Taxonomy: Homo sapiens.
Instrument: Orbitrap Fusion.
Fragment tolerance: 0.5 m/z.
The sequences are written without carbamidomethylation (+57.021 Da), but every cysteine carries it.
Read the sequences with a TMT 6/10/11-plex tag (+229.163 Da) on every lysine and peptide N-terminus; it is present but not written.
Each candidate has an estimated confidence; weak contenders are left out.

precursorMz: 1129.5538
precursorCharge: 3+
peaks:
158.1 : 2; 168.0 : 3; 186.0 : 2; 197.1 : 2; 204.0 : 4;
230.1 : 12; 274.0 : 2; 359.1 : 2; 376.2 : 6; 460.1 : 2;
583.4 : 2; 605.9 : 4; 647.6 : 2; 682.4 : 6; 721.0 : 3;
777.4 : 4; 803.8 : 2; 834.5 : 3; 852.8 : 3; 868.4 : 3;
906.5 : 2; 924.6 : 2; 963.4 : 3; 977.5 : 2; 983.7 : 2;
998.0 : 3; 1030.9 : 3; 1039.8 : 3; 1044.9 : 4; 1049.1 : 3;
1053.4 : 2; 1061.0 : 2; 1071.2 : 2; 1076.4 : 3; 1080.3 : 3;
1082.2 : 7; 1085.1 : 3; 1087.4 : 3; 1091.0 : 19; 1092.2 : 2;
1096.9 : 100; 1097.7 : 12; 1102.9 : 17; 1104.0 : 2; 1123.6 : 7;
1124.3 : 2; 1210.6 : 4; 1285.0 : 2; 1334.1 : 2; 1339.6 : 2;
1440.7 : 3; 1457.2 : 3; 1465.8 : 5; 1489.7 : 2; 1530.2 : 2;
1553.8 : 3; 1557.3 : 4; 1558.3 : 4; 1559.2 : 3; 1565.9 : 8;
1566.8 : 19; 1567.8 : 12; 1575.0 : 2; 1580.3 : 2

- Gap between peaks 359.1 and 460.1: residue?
  A residue mass of 101.0, that of threonine (T), matches the observed gap of 101.0.

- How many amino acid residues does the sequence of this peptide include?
  Number of residues: 20.

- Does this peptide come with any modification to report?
  Yes (phosphorylation on S8).

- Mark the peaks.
  376.2 [y1 +K] | 834.5 [y3 +TK] | 1210.6 [y6 +SCE] | 605.9 [y6^2+] | 1440.7 [y8 +TE] | 721.0 [y8^2+] | 1553.8 [y9 +L] | 777.4 [y9^2+] | 1334.1 [y16^2+] | 359.1 [b1 +E] | 460.1 [b2 +T] | 852.8 [b10^2+] | 998.0 [y13-H3PO4^2+] | 1465.8 [y19-H3PO4^2+] | 682.4 [b8-H3PO4^2+] | 803.8 [b10-H3PO4^2+] | 868.4 [b11-H3PO4^2+] | 1039.8 [b14-H3PO4^2+] | 1457.2 [b19-H3PO4^2+] | 1102.9 [y14-NH3^2+ or y14-H2O^2+] | 1096.9 [p-H3PO4^3+]

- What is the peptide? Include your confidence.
  ETTCSKES[Phospho]NEELTESCETKK
Confidence: 0.90

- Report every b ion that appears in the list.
  b1, b2 and b10.